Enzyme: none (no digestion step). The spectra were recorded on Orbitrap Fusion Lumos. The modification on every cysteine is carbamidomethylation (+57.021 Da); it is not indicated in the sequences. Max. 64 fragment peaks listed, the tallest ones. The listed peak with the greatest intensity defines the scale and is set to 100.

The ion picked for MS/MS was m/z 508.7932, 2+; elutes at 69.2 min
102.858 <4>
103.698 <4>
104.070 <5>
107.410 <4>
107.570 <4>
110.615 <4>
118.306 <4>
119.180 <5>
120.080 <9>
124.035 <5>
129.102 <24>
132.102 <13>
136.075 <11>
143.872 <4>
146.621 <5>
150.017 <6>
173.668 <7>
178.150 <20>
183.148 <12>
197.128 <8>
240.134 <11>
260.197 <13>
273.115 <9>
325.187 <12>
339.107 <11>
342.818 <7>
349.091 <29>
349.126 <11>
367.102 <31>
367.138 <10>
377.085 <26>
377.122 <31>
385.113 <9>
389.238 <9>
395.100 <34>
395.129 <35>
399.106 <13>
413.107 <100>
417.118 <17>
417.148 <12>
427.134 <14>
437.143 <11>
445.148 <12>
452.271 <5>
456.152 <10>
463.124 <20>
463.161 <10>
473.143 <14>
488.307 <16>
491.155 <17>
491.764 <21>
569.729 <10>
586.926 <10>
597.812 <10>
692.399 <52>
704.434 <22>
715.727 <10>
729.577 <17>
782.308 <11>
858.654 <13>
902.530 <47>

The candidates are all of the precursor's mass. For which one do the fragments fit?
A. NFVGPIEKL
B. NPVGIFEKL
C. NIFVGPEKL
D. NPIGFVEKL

Which one? D, NPIGFVEKL. b and y ions matched in the spectrum: 4 for A, 4 for B, 4 for C and 7 for D.

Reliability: 99%
Peaks accounted for: imm(F) (120.080) | y1 (132.102) | y2 (260.197) | b3 (325.187) | y3 (389.238) | y4 (488.307) | y6 (692.399) | y8 (902.530)